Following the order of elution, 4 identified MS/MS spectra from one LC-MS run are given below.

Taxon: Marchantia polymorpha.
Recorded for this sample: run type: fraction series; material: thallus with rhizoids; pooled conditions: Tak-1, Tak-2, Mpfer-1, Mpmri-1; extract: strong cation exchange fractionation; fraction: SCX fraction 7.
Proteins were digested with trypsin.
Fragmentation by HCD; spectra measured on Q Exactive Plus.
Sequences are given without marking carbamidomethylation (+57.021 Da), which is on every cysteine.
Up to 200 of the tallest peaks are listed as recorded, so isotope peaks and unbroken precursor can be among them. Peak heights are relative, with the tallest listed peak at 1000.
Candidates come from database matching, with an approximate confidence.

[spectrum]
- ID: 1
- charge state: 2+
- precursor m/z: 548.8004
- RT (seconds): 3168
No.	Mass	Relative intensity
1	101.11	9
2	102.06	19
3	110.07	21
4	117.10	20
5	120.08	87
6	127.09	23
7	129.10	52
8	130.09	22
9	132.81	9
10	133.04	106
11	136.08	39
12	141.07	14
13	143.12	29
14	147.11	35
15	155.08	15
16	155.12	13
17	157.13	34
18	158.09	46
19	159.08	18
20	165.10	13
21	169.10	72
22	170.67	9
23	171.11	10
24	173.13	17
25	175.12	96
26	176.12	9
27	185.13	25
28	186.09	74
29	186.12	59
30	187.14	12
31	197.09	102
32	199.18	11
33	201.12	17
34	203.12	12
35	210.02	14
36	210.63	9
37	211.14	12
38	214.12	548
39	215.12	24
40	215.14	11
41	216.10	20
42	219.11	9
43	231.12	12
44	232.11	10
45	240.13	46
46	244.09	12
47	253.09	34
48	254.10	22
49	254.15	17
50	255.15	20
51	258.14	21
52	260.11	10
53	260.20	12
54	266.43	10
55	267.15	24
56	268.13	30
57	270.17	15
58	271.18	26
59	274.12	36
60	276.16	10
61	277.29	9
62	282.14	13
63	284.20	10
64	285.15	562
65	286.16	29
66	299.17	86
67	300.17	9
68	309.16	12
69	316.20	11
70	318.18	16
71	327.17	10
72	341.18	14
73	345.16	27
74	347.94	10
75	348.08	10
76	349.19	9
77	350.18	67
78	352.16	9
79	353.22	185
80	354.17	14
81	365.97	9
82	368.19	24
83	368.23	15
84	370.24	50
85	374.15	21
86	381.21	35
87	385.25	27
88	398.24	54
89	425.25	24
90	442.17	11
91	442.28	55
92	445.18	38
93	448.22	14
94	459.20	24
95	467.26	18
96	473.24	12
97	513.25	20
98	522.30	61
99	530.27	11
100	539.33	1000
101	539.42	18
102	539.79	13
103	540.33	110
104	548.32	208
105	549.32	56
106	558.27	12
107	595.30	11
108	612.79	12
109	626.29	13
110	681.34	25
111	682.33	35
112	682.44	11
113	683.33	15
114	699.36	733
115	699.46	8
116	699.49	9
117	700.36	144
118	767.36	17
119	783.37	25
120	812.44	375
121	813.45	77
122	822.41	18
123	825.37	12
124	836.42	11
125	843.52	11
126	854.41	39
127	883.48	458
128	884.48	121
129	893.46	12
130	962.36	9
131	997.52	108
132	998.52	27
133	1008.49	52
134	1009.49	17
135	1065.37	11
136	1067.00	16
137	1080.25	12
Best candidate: VNALCPGPLR
How sure: almost certain
Protein: Uncharacterized protein (Mp_1g09720, A0AAF6AND1)
Protein's organism: Marchantia polymorpha
Observed mass: 1095.586 Da
Peak assignments: internal-PG-28 127.09, C(cam) immonium 133.04, internal-PG 155.08, internal-AL-28 157.13, y1-17 158.09, y1 175.12, y1+i 176.12, internal-AL 185.13, internal-NA 186.09, a2 186.12, b2-17 197.09, internal-PL 211.14, b2 214.12, b2+i 215.12, b3-18 267.15, b3-17 268.13, y5^2 270.17, y2-17 271.18, internal-LC 274.12, b3 285.15, b3+i 286.16, internal-NAL 299.17, internal-NAL+i 300.17, internal-ALC 345.16, y6^2 350.18, y3-17 368.23, a4 370.24, b4-17 381.21, y3 385.25, b4 398.24, y4-17 425.25, y4 442.28, internal-NALC 459.20, y5-17 522.30, a5 530.27, y5 539.33, precursor-18^2 539.79, y5+i 540.33, b5 558.27, y6-17 682.33, y6 699.36, y6+i 700.36, y7 812.44, y7+i 813.45, y8 883.48, y8+i 884.48, y9 997.52, y9+i 998.52

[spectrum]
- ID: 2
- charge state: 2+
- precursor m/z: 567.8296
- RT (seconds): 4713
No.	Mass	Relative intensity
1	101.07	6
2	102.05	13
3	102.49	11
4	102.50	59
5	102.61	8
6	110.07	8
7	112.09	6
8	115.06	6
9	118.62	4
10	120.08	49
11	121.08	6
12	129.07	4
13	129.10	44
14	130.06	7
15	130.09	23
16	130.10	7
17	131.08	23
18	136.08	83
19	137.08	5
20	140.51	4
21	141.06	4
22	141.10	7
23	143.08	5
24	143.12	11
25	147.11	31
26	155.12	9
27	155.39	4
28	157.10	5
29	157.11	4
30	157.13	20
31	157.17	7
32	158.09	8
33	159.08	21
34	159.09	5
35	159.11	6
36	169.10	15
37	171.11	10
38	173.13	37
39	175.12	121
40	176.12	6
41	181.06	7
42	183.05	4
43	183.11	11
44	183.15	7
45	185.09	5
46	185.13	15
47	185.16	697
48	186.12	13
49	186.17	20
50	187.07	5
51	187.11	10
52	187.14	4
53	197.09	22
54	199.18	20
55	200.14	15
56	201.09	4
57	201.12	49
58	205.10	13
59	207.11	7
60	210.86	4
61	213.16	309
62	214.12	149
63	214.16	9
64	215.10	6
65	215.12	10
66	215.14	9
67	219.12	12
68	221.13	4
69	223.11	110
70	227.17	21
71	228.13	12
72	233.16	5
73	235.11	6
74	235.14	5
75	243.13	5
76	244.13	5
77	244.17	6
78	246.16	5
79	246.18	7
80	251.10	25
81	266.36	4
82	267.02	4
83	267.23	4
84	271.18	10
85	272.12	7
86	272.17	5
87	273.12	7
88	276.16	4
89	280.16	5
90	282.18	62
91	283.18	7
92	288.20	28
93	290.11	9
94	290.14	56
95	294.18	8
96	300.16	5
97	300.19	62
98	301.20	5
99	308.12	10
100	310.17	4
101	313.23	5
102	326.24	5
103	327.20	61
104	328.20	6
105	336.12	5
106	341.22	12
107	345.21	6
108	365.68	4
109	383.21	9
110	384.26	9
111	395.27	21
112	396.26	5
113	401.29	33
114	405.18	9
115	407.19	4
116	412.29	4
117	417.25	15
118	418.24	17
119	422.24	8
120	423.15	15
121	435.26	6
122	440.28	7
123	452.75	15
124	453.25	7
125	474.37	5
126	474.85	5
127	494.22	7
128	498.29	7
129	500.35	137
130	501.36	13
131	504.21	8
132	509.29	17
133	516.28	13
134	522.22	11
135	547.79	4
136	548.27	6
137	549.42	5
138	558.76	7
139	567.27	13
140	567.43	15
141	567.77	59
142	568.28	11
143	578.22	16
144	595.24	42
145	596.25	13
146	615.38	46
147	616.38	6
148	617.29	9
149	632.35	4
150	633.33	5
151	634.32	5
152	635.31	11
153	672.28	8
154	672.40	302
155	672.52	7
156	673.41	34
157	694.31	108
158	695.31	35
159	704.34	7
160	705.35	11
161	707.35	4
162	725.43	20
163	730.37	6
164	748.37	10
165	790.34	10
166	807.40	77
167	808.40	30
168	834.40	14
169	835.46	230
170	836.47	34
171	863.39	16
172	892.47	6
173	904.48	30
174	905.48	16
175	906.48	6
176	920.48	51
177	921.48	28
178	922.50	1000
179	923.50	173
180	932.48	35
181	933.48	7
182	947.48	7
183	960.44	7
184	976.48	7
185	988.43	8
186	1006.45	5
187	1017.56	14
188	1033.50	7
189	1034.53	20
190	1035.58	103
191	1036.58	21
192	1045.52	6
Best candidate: VLSYGDVLLR
How sure: almost certain
Protein: Ubiquitin-like protease family profile domain-containing protein (AXG93_412s1150, A0A176VQU3)
Protein's organism: Marchantia polymorpha
Observed mass: 1133.645 Da
Peak assignments: R-17 immonium 112.09, Y immonium 136.08, Y immonium+i 137.08, y1-18 157.11, y1-17 158.09, internal-LS-28 173.13, y1 175.12, y1+i 176.12, internal-LS-18 183.11, a2 185.16, a2+i 186.17, internal-DV-28 187.11, internal-LL-28 199.18, internal-LS 201.12, b2 213.16, b2+i 214.16, internal-DV 215.10, internal-SY-28 223.11, internal-LL 227.17, internal-SY 251.10, y2-17 271.18, internal-GDV 272.12, b3-18 282.18, b3-18+i 283.18, y2 288.20, internal-SYG-18 290.11, b3 300.19, b3+i 301.20, internal-SYG 308.12, internal-VLL 326.24, internal-YGD 336.12, y3-17 384.26, y3 401.29, y7^2 418.24, internal-SYGD 423.15, y8-18^2 452.75, y8-18^2+i 453.25, y4 500.35, y4+i 501.36, y9-18^2 509.29, y5 615.38, y5+i 616.38, b6-18 617.29, b6 635.31, y6 672.40, y6+i 673.41, y7 835.46, y7+i 836.47, y8-18 904.48, y8-18+i 905.48, y8-18+2i 906.48, y8 922.50, y8+i 923.50, y9-18 1017.56, y9 1035.58, y9+i 1036.58

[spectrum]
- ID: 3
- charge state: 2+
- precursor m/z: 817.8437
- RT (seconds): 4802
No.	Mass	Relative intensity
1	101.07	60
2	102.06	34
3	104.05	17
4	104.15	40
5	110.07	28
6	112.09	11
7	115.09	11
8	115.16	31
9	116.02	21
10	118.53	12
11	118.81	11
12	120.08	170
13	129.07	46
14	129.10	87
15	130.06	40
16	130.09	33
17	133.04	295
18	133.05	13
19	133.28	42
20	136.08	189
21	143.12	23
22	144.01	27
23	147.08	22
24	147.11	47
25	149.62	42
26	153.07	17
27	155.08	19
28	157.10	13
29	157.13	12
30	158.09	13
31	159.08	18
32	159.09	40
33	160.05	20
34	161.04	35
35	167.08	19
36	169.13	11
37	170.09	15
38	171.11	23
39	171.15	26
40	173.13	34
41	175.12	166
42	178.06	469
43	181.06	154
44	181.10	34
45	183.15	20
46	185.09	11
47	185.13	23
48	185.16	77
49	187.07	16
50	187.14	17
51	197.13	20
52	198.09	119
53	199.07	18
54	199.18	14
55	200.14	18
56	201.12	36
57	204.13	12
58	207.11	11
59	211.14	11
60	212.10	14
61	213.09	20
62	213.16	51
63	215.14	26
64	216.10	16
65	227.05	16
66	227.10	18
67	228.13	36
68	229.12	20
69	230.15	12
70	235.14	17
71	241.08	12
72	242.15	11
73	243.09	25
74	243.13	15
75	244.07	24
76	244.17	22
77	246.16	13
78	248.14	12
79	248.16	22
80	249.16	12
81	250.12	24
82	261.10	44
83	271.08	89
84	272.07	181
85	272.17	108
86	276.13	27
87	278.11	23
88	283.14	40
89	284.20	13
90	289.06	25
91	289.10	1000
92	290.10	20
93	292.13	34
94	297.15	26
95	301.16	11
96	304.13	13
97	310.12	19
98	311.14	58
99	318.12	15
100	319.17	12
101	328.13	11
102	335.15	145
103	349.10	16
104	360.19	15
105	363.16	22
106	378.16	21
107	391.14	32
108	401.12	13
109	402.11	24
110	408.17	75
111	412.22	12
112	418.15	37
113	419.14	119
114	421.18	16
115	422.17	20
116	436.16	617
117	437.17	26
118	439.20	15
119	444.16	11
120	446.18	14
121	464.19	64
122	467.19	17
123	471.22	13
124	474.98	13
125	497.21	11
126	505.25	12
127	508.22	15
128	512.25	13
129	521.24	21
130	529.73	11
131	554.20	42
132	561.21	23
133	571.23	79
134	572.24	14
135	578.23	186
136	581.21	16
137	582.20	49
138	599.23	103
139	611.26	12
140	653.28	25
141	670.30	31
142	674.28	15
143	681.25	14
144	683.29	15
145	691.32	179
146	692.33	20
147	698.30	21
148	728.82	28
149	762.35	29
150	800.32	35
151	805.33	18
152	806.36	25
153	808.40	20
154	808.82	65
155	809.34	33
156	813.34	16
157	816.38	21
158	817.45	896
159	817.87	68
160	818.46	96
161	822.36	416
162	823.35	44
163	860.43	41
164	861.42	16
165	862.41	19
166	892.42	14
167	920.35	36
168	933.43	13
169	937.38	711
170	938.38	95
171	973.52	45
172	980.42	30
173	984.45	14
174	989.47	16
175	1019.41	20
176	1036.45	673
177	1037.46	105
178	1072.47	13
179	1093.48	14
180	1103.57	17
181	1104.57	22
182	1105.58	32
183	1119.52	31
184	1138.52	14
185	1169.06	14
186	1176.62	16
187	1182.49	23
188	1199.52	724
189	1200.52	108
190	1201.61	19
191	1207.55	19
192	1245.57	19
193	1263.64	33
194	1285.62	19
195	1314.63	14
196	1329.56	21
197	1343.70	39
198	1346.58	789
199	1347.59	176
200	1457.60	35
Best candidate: CQFYVDMLNECR
How sure: almost certain
Observed mass: 1633.673 Da
Peak assignments: Q immonium 101.07, E immonium 102.06, M immonium 104.05, R-17 immonium 112.09, F immonium 120.08, a1 133.04, Y immonium 136.08, y1-17 158.09, y1 175.12, internal-LN-28 200.14, internal-LN 228.13, internal-QF-28 248.14, a2 261.10, b2-18 271.08, b2-17 272.07, internal-QF 276.13, internal-FY-28 283.14, b2 289.10, b2+i 290.10, internal-FY 311.14, y2-17 318.12, y2 335.15, internal-YVD 378.16, a3 408.17, b3-18 418.15, b3-17 419.14, b3 436.16, b3+i 437.17, y3-18 446.18, y3 464.19, y4-17 561.21, a4 571.23, a4+i 572.24, y4 578.23, b4-18 581.21, b4-17 582.20, b4 599.23, a5 670.30, y5-17 674.28, y5 691.32, b5 698.30, y11-18^2 728.82, y6-17 805.33, y6 822.36, y7-17 920.35, y7 937.38, y7+i 938.38, y8 1036.45, y8+i 1037.46, y9-17 1182.49, y9 1199.52, y9+i 1200.52, y10-17 1329.56, y10 1346.58, y10+i 1347.59

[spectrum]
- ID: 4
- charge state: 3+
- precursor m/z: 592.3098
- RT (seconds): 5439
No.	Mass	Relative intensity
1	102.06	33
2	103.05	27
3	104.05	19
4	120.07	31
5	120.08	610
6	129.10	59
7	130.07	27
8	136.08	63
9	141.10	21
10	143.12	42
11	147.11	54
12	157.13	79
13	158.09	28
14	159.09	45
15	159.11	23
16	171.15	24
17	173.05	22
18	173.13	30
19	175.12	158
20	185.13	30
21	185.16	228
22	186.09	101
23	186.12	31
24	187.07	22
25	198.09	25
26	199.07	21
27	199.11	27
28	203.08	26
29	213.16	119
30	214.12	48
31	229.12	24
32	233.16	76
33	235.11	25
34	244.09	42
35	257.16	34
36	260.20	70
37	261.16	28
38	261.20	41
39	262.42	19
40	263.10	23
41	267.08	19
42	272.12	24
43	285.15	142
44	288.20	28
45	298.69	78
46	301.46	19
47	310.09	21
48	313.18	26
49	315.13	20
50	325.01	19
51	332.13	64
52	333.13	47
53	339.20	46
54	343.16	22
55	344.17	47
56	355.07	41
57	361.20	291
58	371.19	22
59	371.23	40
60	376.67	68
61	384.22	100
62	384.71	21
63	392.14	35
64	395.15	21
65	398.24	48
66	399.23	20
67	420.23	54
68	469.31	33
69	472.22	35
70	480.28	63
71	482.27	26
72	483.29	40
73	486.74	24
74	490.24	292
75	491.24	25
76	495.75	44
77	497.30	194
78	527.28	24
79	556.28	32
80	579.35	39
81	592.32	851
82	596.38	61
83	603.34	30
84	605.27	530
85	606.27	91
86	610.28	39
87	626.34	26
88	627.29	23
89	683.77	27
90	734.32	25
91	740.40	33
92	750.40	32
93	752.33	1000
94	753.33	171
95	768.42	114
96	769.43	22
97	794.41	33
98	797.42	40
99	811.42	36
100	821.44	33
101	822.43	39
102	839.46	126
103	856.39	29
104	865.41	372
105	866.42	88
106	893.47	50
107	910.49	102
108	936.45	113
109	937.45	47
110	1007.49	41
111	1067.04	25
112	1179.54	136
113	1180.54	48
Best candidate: IVANVVGDAALFDEWR
How sure: almost certain
Observed mass: 1773.908 Da
Peak assignments: E immonium 102.06, F immonium 120.08, internal-AL-28 157.13, y1-17 158.09, W immonium 159.09, internal-GD 173.05, y1 175.12, internal-AL 185.13, a2 185.16, internal-AN 186.09, internal-NV-28 186.12, internal-DA 187.07, b2 213.16, internal-NV 214.12, internal-LF-28 233.16, internal-FD-28 235.11, internal-GDA 244.09, internal-LF 261.16, internal-FD 263.10, internal-VGD 272.12, internal-VAN 285.15, internal-NVV 313.18, internal-GDAA 315.13, y2-17 344.17, y2 361.20, y5^2 376.67, internal-VANV 384.22, internal-FDE 392.14, b4 398.24, a5 469.31, y3-18 472.22, b5-17 480.28, y3 490.24, y3+i 491.24, b5 497.30, b6-17 579.35, b6 596.38, y4 605.27, y4+i 606.27, y5-18 734.32, b8-18 750.40, y5 752.33, y5+i 753.33, b8 768.42, b8+i 769.43, b9-18 821.44, b9-17 822.43, b9 839.46, y6 865.41, y6+i 866.42, b10-17 893.47, b10 910.49, y7 936.45, y7+i 937.45, y8 1007.49, y10 1179.54, y10+i 1180.54